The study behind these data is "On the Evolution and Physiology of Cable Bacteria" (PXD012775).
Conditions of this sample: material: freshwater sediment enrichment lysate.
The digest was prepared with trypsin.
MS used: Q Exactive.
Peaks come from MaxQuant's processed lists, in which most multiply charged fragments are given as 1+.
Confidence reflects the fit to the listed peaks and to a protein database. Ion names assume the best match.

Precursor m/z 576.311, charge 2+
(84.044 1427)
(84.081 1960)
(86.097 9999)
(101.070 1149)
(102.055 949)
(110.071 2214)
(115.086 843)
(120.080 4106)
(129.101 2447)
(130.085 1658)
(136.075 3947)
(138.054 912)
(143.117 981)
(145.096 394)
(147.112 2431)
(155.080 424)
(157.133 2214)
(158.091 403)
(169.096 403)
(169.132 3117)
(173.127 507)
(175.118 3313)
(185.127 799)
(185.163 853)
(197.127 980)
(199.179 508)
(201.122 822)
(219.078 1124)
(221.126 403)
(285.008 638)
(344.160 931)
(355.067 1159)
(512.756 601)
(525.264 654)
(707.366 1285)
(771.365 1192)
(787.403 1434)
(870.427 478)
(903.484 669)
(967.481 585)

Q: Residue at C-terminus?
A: K (lysine).

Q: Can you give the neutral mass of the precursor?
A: (m/z − 1.00728) × 2 = 1150.607 Da.

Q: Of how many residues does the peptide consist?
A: Length: 11 residues.

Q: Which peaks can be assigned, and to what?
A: 147.112 -> y1, 525.264 -> y5, 771.365 -> y7, 870.427 -> y8, 967.481 -> y9, 185.127 -> b2, 129.101 -> y1-H2O, 130.085 -> y1-NH3, 707.366 -> y7-CH4SO, 903.484 -> y9-CH4SO, 157.133 -> a2, 344.160 -> PVM(+15.99) internal, 84.081 -> imm(K-NH3), 86.097 -> imm(L/I), 136.075 -> imm(Y)

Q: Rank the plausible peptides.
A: LAPVM(+15.99)VGSAYK [99%]

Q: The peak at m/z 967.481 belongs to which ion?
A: The signal at m/z 967.481 corresponds to y9, namely the last 9 residues (PVMVGSAYK), charge 1+.

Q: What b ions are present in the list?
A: b2.

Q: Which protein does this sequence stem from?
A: Elongation factor G (fusA, A0A521G433), residues 254 to 264.